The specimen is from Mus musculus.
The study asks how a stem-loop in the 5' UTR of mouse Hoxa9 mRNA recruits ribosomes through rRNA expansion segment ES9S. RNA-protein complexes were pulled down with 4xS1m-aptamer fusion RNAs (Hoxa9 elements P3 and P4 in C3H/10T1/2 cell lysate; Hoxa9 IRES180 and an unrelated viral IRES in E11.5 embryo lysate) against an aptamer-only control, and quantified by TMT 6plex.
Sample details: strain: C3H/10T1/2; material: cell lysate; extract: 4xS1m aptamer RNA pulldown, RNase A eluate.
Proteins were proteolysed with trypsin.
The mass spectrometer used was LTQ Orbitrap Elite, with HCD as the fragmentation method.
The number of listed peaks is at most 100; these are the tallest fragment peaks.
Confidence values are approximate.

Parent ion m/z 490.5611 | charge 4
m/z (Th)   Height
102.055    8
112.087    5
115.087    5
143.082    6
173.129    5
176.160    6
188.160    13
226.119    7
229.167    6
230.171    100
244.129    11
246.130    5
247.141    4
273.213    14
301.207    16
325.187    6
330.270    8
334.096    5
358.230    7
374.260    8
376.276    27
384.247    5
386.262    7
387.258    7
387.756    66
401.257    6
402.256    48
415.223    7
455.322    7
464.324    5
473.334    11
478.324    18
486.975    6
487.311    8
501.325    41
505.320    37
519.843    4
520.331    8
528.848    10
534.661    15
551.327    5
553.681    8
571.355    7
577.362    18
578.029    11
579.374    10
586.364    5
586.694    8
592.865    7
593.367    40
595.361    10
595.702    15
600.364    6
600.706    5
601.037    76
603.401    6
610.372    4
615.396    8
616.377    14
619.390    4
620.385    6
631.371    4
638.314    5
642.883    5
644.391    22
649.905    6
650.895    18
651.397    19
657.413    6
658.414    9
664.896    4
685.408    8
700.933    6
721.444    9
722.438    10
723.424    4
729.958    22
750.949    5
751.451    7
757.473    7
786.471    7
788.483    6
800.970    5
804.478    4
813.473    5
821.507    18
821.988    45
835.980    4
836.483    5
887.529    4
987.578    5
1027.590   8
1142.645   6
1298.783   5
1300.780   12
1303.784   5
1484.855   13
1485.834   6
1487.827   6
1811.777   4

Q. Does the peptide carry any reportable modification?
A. Yes: a TMT 6/10/11-plex tag on the N-terminus, a TMT 6/10/11-plex tag on K5 and a TMT 6/10/11-plex tag on K11.

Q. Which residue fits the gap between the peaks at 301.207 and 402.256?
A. The step is 101.049; threonine (T) has residue mass 101.048 and matches it.

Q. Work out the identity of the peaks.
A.
m/z 230.171: cleaved tag
m/z 387.756: y(4)^2
m/z 402.256: b(2)
m/z 501.325: b(3)
m/z 593.367: b(7)^2
m/z 505.320: y(2)
m/z 376.276: y(1)
m/z 644.391: y(3)-NH3
m/z 729.958: y(8)^2
m/z 478.324: b(5)^2
m/z 821.507: y(10)-NH3^2
m/z 301.207: b(1)
m/z 273.213: a(1)
m/z 473.334: a(3)
m/z 528.848: b(6)^2
m/z 721.444: y(8)-NH3^2
m/z 487.311: y(2)-H2O
m/z 553.681: y(10)^3
m/z 102.055: immonium E
m/z 520.331: b(6)-NH3^2
m/z 685.408: PK[+229.1629]TE internal
m/z 374.260: a(2)
m/z 757.473: y(4)-NH3
m/z 486.975: y(8)^3
m/z 649.905: b(8)^2
m/z 112.087: immonium R-NH3
m/z 384.247: b(2)-H2O
m/z 987.578: y(6)-NH3
m/z 519.843: b(6)-H2O^2

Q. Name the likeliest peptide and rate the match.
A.
1) [+229.1629]-ATVPK[+229.1629]TEIREK[+229.1629] (very strong)

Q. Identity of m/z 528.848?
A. m/z 528.848, ion b(6)^2, the first 6 residues (ATVPKT), charge 2+.